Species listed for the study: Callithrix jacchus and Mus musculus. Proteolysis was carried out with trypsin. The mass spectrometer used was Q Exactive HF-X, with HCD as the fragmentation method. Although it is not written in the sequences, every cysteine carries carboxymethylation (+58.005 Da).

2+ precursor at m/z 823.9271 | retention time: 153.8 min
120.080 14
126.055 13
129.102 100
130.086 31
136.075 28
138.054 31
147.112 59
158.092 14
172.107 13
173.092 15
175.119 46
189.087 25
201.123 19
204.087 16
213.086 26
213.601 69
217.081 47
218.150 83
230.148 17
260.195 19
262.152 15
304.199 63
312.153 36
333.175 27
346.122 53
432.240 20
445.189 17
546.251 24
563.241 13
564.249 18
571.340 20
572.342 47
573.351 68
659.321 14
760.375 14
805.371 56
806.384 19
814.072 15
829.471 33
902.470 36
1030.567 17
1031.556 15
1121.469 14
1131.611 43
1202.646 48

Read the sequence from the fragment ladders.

The precursor ion (m/z 823.9271, charge 2+) has a neutral mass of 1645.840 Da.

y series, C-terminal end first, starting from the mass of water plus a proton (19.018):
y1 147.112: +128.094 = K
y2 218.150: +71.038 = A
y3 333.175: +115.025 = D
y4 432.240: +99.065 = V
y? 902.470: +470.230 = a gap, left open
y? 1030.567: +128.097 = K
y? 1131.611: +101.044 = T
y? 1202.646: +71.035 = A
From the end of the y ladder to the whole peptide (MH+): 444.20 = a gap, left open

b ladder as read from the N-terminus, with a proton (1.007) as the base:
b2 217.081: +216.074 = tentatively D + T, or E + S, order unknown
b3 346.122: +129.041 = E
b4 445.189: +99.067 = V

So far the sequence reads <gap 216.074>EVATK<gap 470.230>VDAK, with masses in place of the unread parts.

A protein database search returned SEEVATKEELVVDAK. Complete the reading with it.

216.074 Da is SE, whose residues add up to 216.075.
470.230 Da is EELV, whose residues add up to 470.238.
The peptide's calculated mass is 1645.841 Da.

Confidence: high, 99%
Matched peaks: 129.102 y1-H2O, 130.086 y1-NH3, 147.112 y1, 189.087 a2, 201.123 y2-NH3, 217.081 b2, 218.150 y2, 333.175 y3, 346.122 b3, 432.240 y4, 445.189 b4, 902.470 y8, 1030.567 y9, 1131.611 y10, 1202.646 y11